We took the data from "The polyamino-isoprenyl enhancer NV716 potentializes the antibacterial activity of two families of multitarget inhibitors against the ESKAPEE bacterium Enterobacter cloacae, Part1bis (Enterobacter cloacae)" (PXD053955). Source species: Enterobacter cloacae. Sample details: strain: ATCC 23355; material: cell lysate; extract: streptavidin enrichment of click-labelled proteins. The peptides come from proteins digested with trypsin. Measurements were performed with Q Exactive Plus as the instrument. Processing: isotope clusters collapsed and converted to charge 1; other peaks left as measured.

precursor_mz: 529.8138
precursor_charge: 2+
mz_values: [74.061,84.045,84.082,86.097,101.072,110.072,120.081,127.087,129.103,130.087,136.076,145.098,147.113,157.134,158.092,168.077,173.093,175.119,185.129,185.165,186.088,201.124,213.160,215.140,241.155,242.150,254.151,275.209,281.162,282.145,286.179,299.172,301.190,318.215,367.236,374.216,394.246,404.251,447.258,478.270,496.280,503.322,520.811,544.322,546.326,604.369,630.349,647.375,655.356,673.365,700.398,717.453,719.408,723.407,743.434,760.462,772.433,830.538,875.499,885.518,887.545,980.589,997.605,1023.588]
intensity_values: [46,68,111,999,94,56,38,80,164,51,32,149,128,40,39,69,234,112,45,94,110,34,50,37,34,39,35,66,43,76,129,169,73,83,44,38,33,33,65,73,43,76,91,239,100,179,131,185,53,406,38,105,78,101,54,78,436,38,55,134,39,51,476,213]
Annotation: 147.113 (y1), 318.215 (y2), 447.258 (y3), 546.326 (y4), 647.375 (y5), 760.462 (y6), 186.088 (b2), 299.172 (b3), 129.103 (y1-H2O), 130.087 (y1-NH3), 301.190 (y2-NH3), 630.349 (y5-NH3), 743.434 (y6-NH3), 168.077 (b2-H2O), 281.162 (b3-H2O), 282.145 (b3-NH3), 394.246 (b4-H2O), 496.280 (b5-NH3), 723.407 (b7-H2O), 101.072 (a1), 158.092 (a2), 520.811 (parent-H2O 2+), 74.061 (Imm-T), 84.045 (Imm-E-H2O), 84.082 (Imm-K-NH3), 86.097 (Imm-L/I)
Proposed peptides:
- QGLLTVEK[Carbamyl]K: 90%
Chemical formula: C46H83N13O15
Intensity explained: 44%
Precursor neutral mass: 1057.613 Da
Order not shown by the fragments: Q1-G2